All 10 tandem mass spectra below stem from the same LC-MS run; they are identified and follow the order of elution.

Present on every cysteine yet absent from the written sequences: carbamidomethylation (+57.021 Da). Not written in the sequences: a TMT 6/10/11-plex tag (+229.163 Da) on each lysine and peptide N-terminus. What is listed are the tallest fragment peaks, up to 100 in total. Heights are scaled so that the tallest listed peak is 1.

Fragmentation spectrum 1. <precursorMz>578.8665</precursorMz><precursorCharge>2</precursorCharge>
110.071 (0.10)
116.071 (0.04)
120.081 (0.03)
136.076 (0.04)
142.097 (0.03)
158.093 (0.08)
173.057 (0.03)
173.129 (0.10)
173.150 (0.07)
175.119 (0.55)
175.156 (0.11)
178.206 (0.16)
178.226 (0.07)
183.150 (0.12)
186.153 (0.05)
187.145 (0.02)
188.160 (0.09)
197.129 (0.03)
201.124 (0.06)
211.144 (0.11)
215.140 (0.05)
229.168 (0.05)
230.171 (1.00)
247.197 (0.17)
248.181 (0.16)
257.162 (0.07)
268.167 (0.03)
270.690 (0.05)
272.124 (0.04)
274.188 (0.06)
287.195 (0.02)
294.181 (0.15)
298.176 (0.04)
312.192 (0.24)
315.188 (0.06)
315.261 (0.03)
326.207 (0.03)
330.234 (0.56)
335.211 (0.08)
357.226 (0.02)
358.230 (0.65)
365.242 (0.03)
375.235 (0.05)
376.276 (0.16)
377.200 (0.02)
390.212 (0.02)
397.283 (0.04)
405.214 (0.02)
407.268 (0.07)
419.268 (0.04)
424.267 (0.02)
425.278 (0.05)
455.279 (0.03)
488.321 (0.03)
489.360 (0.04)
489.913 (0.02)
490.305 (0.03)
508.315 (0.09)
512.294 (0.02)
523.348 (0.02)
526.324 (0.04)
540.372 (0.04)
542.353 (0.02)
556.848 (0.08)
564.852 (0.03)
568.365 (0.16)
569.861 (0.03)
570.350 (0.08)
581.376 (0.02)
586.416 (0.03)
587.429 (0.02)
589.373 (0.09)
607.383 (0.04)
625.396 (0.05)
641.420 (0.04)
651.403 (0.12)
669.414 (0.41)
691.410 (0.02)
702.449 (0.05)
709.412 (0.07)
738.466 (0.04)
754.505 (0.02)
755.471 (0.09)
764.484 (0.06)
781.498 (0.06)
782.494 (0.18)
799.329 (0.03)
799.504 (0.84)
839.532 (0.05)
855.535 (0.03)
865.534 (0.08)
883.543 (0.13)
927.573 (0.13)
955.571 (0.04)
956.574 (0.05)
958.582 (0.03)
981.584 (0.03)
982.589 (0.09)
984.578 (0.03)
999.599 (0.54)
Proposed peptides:
- QPLTITVR	99%
Ions assigned:
mz,ion
175.119,y1
274.188,y2
375.235,y3
488.321,y4
589.373,y5
702.449,y6
799.504,y7
358.230,b1
455.279,b2
568.365,b3
669.414,b4
782.494,b5
883.543,b6
158.093,y1-NH3
257.162,y2-NH3
357.226,y3-H2O
781.498,y7-H2O
651.403,b4-H2O
764.484,b5-H2O
865.534,b6-H2O
330.234,a1
540.372,a3
641.420,a4
754.505,a5
569.861,parent-H2O++
570.350,parent-NH3++
173.129,int TV-CO
183.150,int PL-CO
187.145,int LT-CO
197.129,int LT-H2O
201.124,int TV
211.144,int PL
215.140,int LT
294.181,int PLT-H2O
312.192,int PLT
425.278,int PLTI
526.324,int PLTIT
625.396,int PLTITV
230.171,tag ion

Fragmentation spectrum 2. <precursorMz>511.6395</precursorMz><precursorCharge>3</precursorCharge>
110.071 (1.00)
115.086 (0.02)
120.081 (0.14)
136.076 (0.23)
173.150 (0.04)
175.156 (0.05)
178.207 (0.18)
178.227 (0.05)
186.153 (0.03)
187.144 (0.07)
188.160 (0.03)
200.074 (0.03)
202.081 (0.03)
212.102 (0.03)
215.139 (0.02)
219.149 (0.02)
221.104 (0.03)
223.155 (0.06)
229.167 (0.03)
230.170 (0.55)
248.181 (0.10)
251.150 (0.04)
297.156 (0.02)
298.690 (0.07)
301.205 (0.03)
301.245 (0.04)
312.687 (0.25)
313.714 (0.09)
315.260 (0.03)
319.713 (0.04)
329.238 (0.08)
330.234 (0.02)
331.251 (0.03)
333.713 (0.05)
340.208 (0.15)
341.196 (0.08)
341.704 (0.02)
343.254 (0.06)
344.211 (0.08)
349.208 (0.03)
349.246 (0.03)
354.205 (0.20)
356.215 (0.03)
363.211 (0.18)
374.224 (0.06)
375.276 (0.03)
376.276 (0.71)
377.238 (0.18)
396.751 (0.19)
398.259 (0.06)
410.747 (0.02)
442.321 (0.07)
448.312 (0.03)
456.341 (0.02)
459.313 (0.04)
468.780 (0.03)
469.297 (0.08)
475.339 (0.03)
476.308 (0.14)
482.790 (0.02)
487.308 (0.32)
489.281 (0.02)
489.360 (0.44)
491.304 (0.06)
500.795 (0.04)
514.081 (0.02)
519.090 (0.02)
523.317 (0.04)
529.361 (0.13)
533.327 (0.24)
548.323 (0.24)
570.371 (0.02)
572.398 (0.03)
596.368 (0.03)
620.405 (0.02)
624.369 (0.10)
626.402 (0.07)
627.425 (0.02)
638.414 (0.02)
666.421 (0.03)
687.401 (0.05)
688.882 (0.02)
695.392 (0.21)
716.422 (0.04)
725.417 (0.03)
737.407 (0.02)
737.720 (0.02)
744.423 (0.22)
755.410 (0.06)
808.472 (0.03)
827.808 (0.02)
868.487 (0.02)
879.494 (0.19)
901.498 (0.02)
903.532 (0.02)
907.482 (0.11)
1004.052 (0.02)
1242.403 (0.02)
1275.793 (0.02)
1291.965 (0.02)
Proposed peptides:
- FVGPGGYHLK	99%
Ions assigned:
mz,ion
376.276,y1
489.360,y2
313.714,y3++
903.532,y6
500.795,y7++
377.238,b1
476.308,b2
533.327,b3
687.401,b5
744.423,b6
907.482,b7
349.246,a1
448.312,a2
879.494,a7
212.102,int GPG
223.155,int HL-CO
251.150,int HL
110.071,immonium H
120.081,immonium F
136.076,immonium Y
230.170,tag ion

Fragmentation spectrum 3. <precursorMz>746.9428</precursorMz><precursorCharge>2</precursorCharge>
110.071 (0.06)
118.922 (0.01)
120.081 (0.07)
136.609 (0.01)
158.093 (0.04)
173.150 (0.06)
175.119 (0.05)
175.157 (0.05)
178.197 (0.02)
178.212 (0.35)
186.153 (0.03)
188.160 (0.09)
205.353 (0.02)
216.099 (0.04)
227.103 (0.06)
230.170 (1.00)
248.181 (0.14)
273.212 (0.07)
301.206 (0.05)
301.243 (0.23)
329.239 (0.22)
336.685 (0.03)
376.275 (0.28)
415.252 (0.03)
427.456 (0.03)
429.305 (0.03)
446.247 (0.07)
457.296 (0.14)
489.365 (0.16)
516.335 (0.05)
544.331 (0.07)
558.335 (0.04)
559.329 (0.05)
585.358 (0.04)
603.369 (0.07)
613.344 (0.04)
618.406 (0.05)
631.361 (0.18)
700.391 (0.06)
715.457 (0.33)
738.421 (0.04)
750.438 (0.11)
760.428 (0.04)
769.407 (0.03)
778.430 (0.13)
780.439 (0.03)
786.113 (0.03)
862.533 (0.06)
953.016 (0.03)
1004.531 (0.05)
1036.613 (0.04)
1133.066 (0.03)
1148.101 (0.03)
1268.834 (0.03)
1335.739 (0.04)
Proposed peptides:
- VQSSFPEIK	99%
Ions assigned:
mz,ion
376.275,y1
489.365,y2
618.406,y3
715.457,y4
862.533,y5
329.239,b1
457.296,b2
544.331,b3
631.361,b4
778.430,b5
1004.531,b7
613.344,b4-H2O
760.428,b5-H2O
301.243,a1
429.305,a2
516.335,a3
603.369,a4
750.438,a5
738.421,parent-NH3++
216.099,int QS
227.103,int PE
120.081,immonium F
230.170,tag ion

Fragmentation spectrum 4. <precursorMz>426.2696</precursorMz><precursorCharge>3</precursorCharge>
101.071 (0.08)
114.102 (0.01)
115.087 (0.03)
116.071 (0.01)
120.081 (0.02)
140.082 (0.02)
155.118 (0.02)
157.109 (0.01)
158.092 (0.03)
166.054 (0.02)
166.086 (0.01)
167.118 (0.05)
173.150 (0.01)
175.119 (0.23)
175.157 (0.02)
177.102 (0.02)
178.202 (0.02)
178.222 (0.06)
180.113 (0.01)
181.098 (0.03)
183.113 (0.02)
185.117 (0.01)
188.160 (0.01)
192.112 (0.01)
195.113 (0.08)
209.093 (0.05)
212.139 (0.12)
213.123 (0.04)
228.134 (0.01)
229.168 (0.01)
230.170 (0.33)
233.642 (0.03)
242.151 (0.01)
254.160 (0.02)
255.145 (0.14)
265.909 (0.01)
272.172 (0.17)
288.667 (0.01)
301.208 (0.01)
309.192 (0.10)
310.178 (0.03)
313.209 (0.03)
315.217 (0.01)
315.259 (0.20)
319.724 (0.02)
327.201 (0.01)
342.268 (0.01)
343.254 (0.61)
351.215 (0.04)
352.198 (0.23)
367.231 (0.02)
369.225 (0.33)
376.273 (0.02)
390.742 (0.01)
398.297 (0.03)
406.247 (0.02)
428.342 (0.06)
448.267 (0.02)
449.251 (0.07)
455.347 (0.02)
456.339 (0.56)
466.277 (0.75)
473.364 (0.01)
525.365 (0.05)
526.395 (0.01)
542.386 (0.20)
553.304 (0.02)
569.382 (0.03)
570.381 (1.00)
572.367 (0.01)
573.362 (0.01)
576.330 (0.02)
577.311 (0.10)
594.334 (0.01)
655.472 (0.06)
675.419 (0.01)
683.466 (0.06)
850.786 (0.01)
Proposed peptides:
- LLNIQPPPR	99%
Ions assigned:
mz,ion
175.119,y1
272.172,y2
369.225,y3
185.117,y3++
466.277,y4
233.642,y4++
594.334,y5
343.254,b1
456.339,b2
570.381,b3
683.466,b4
157.109,y1-H2O
158.092,y1-NH3
254.160,y2-H2O
255.145,y2-NH3
351.215,y3-H2O
352.198,y3-NH3
448.267,y4-H2O
449.251,y4-NH3
577.311,y5-NH3
315.259,a1
428.342,a2
542.386,a3
655.472,a4
167.118,int PP-CO
195.113,int PP
228.134,int LN
242.151,int IQ
101.071,immonium Q
230.170,tag ion

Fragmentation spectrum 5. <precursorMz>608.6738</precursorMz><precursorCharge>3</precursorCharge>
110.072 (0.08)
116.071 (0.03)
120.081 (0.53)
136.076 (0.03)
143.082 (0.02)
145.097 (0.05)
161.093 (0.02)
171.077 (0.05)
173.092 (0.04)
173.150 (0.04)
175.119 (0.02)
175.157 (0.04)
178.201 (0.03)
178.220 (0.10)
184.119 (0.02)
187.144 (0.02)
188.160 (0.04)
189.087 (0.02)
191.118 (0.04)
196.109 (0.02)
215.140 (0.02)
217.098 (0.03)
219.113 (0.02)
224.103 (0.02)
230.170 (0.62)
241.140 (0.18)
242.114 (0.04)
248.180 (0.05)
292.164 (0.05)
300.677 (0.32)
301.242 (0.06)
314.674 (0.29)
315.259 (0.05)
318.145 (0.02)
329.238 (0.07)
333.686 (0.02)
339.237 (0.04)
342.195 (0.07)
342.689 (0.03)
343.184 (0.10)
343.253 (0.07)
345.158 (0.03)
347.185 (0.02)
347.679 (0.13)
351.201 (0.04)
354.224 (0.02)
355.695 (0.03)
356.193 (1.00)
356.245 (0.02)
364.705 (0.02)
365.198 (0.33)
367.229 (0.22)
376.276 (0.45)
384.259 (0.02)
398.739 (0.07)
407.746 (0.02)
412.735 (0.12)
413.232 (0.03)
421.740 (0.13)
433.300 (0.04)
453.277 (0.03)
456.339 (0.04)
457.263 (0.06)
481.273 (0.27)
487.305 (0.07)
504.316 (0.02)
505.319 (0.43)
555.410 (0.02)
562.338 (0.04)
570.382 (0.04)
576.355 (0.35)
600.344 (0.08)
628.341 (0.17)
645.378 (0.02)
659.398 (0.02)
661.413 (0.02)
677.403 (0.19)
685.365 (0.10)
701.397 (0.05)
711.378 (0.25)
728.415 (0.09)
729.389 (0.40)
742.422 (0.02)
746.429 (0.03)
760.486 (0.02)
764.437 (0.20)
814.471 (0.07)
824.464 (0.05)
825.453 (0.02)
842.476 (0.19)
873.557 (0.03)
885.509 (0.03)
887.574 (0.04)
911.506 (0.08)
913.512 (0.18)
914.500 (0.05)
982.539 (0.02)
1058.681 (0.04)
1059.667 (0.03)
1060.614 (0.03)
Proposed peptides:
- HNFTLAFSTAEK	99%
Ions assigned:
mz,ion
376.276,y1
505.319,y2
576.355,y3
677.403,y4
764.437,y5
911.506,y6
982.539,y7
367.229,b1
184.119,b1++
481.273,b2
241.140,b2++
628.341,b3
314.674,b3++
729.389,b4
365.198,b4++
842.476,b5
421.740,b5++
913.512,b6
457.263,b6++
487.305,y2-H2O
659.398,y4-H2O
746.429,y5-H2O
711.378,b4-H2O
356.193,b4-H2O++
824.464,b5-H2O
825.453,b5-NH3
412.735,b5-H2O++
339.237,a1
453.277,a2
600.344,a3
701.397,a4
145.097,int TA-CO
161.093,int ST-CO
171.077,int ST-H2O
173.092,int TA
187.144,int TL-CO
189.087,int ST
191.118,int AF-CO
215.140,int TL
219.113,int AF
110.072,immonium H
120.081,immonium F
230.170,tag ion

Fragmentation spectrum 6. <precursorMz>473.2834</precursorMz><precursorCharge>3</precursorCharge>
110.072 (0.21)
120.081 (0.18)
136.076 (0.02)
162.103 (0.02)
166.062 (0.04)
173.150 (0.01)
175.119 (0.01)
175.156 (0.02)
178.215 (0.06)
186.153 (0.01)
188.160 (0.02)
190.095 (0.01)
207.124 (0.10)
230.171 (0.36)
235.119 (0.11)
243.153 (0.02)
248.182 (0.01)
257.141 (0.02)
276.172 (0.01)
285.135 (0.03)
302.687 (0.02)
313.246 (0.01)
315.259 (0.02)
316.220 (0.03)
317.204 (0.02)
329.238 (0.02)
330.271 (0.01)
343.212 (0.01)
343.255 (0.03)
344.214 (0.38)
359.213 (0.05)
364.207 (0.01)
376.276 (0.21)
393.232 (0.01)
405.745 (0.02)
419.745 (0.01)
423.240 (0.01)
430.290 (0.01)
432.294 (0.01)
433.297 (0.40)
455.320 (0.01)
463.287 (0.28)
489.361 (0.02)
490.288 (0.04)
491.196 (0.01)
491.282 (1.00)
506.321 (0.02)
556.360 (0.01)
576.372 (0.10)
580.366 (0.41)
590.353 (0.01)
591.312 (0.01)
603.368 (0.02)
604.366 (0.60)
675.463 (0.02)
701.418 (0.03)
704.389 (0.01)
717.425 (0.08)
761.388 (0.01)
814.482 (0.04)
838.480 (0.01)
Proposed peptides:
- NFLPHFGK	99%
Ions assigned:
mz,ion
376.276,y1
433.297,y2
580.366,y3
717.425,y4
359.213,y4++
814.482,y5
344.214,b1
491.282,b2
604.366,b3
701.418,b4
838.480,b5
419.745,b5++
316.220,a1
463.287,a2
576.372,a3
207.124,int PH-CO
235.119,int PH
257.141,int HF-CO
285.135,int HF
110.072,immonium H
120.081,immonium F
230.171,tag ion

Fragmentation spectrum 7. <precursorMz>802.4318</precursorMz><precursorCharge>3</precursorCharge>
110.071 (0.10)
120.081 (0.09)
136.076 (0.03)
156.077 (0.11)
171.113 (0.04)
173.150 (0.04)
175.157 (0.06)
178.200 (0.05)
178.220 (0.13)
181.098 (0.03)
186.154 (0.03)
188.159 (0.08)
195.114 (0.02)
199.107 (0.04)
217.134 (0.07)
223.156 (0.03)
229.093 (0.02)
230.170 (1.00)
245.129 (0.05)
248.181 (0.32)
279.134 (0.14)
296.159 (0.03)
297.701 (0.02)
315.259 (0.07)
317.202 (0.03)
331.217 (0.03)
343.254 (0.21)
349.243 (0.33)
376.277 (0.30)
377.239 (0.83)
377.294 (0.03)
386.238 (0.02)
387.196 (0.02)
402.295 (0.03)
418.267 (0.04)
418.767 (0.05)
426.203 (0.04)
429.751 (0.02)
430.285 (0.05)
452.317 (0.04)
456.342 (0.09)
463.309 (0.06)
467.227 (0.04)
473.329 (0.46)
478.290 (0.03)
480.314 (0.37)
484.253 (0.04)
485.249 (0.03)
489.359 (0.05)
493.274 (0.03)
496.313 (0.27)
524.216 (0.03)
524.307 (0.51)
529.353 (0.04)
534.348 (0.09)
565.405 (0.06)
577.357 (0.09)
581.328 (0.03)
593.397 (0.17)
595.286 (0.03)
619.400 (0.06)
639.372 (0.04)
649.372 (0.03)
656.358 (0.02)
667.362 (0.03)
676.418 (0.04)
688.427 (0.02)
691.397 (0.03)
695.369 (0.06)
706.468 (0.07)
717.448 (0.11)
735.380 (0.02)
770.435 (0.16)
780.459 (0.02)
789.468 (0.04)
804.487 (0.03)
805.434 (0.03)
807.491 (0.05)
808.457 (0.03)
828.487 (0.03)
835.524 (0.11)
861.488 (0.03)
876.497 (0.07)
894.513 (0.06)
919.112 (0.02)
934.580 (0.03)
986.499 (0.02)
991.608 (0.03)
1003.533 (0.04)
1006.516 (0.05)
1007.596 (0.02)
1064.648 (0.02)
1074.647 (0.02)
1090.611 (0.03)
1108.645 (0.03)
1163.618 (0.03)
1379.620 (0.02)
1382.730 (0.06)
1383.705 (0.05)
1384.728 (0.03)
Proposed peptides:
- LIYSTSLTM(+15.99)FPTNNNSK	99%
Ions assigned:
mz,ion
376.277,y1
463.309,y2
577.357,y3
691.397,y4
805.434,y5
1003.533,y7
343.254,b1
456.342,b2
619.400,b3
807.491,b5
894.513,b6
1007.596,b7
1108.645,b8
223.156,y2-H2O++
986.499,y7-NH3
493.274,y7-H2O++
688.427,b4-H2O
789.468,b5-H2O
876.497,b6-H2O
1384.728,b10-H2O
315.259,a1
120.081,immonium F
136.076,immonium Y
230.170,tag ion

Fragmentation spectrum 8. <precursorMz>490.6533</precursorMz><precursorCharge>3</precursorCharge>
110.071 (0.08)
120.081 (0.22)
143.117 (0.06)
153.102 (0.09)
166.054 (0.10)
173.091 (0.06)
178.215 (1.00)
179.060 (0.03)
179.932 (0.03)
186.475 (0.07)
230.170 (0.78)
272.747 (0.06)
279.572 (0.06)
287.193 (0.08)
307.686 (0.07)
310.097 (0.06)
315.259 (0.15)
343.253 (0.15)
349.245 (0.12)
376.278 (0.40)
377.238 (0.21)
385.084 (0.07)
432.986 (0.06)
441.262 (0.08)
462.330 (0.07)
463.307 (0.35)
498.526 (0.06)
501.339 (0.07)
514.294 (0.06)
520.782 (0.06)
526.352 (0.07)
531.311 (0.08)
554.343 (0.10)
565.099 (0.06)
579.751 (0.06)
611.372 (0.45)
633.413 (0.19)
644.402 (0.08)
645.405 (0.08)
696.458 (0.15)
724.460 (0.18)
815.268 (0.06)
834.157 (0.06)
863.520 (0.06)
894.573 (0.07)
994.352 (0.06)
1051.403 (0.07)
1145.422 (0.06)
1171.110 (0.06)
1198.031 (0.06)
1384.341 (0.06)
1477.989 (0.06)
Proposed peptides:
- GPGIGLLGISK	99%
Ions assigned:
mz,ion
376.278,y1
463.307,y2
633.413,y4
287.193,b1
441.262,b3
554.343,b4
611.372,b5
724.460,b6
894.573,b8
526.352,a4
696.458,a6
230.170,tag ion

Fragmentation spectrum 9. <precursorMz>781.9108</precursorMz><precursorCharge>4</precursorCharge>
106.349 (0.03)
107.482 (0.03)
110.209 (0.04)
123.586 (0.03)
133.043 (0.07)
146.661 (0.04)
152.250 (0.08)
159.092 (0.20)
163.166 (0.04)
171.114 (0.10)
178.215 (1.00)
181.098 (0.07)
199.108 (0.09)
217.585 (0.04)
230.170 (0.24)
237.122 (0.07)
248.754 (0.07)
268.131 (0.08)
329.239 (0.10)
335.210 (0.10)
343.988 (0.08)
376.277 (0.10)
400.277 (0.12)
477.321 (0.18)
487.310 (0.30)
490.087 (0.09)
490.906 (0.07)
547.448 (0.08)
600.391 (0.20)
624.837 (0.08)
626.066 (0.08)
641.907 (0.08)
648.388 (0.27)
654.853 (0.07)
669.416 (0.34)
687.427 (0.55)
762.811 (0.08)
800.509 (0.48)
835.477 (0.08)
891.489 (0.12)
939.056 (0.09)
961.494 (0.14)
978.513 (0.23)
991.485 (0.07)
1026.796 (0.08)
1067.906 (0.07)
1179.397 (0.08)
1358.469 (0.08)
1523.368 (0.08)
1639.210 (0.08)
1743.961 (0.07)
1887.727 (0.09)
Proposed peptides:
- VASISLPTSCASAGTQCLISGWGNTK	90%
Ions assigned:
mz,ion
376.277,y1
477.321,y2
648.388,y4
891.489,y6
978.513,y7
329.239,b1
400.277,b2
487.310,b3
600.391,b4
687.427,b5
800.509,b6
961.494,y7-NH3
669.416,b5-H2O
171.114,int PT-CO
181.098,int PT-H2O
199.108,int PT
133.043,immonium C(cam)
159.092,immonium W
230.170,tag ion

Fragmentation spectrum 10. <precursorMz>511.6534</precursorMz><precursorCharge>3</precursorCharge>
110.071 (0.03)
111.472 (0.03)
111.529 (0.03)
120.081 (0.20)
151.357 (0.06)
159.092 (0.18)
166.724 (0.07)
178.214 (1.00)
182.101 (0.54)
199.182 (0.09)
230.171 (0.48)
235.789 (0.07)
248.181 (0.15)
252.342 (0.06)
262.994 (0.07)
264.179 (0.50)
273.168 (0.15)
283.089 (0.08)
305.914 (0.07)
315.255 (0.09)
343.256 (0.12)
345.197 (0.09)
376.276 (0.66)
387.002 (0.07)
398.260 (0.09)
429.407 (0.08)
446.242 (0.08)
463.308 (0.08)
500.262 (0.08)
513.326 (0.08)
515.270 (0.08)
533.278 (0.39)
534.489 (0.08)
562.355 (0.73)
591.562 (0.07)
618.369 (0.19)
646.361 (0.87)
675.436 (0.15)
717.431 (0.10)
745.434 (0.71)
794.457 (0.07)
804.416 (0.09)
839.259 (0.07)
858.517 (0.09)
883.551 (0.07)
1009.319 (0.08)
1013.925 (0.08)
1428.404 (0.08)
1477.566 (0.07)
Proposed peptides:
- DTSLVILWK	99%
Ions assigned:
mz,ion
376.276,y1
562.355,y2
675.436,y3
345.197,b1
446.242,b2
533.278,b3
646.361,b4
745.434,b5
858.517,b6
273.168,y2-NH3++
515.270,b3-H2O
618.369,a4
717.431,a5
159.092,immonium W
230.171,tag ion

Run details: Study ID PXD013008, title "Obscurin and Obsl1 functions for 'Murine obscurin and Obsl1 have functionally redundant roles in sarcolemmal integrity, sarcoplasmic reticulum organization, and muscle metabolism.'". Derived from Mus musculus. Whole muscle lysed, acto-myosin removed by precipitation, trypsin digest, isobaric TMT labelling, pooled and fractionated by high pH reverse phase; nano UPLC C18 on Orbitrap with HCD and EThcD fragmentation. Conditions of this sample: run type: fraction series; material: soleus muscle. Proteins were digested with trypsin. Measured on LTQ Orbitrap Elite (HCD).